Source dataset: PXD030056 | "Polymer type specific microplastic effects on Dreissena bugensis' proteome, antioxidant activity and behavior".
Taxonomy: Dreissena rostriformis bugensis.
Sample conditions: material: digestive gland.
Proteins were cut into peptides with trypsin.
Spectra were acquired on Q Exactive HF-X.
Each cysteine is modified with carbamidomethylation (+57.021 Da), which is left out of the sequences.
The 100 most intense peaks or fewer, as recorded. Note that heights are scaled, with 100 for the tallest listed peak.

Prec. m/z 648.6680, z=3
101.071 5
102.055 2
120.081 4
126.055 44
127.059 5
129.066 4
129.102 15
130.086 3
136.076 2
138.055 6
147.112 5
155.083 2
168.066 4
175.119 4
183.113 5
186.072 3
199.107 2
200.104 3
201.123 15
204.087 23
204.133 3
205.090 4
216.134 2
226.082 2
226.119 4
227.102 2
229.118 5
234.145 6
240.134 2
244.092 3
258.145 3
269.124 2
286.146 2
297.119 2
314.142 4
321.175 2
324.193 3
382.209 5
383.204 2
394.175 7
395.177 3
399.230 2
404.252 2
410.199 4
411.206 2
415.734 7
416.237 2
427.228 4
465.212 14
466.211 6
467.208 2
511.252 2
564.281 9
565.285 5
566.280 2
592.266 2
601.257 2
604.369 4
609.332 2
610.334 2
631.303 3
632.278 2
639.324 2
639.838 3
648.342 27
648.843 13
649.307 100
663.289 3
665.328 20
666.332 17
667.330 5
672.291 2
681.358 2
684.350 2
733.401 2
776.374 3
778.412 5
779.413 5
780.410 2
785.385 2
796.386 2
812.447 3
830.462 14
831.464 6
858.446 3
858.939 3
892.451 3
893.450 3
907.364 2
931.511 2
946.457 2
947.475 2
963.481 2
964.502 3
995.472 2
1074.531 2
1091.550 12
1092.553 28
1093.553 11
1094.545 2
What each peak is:
y1-H2O 129.10
a2 201.12
y7 830.46
y7++ 415.73
y7 iso1 831.46
y1 147.11
b2 229.12
y5 604.37
y15++ 858.45
b3-H2O 324.19
y1-NH3 130.09
y7-H2O 812.45
y2-H2O 258.15
a1 102.06
y3 404.25
y7++ iso1 416.24
y8 931.51
y6 733.40
b9-H2O 995.47
Leading candidate: EVLANKDNETPESIKEK
Confidence: high
Mods: none | Elemental formula: C82H138N22O32 | Calculated monoisotopic mass: 1942.9848 Da | Mass error: -1.3 ppm | Cleavages seen: 7 of 16 | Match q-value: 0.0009 | Source protein: Uncharacterized protein (DPMN_167084, A0A9D4EY43) | Residues: 622-638